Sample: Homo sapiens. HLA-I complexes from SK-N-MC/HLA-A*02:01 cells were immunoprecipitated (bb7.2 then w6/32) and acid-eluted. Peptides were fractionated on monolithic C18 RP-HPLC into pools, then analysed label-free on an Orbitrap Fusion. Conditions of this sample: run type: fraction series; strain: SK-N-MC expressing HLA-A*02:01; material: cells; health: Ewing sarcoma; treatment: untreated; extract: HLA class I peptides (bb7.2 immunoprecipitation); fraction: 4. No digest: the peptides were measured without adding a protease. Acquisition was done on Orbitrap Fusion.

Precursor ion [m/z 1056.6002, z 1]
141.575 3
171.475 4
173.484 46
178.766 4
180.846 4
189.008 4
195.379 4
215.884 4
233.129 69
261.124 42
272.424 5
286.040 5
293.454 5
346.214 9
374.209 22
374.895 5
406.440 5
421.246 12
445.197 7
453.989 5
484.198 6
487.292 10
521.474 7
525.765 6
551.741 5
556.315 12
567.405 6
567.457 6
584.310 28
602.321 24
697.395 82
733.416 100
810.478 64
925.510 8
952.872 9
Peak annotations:
- int(PY-CO), 233.13
- int(PY), 261.12
- int(PYI), 374.21
- b4, 421.25
- int(PYII), 487.29
- a5, 556.32
- b5, 584.31
- int(PYIID), 602.32
- b6, 697.40
- y6, 733.42
- b7, 810.48
- b8, 925.51
Peptide: (-17.03)-QLVPYIIDL
Conf.: very strong
PTMs: cyclisation to pyroglutamate on the N-terminus
Molecular formula: C52H81N9O14
Calculated monoisotopic mass: 1055.5903 Da
Mass error: +2.5 ppm
Share of listed intensity explained: 74%
Cleavages seen: 6 of 8
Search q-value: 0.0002
Neutral mass: 1055.593 Da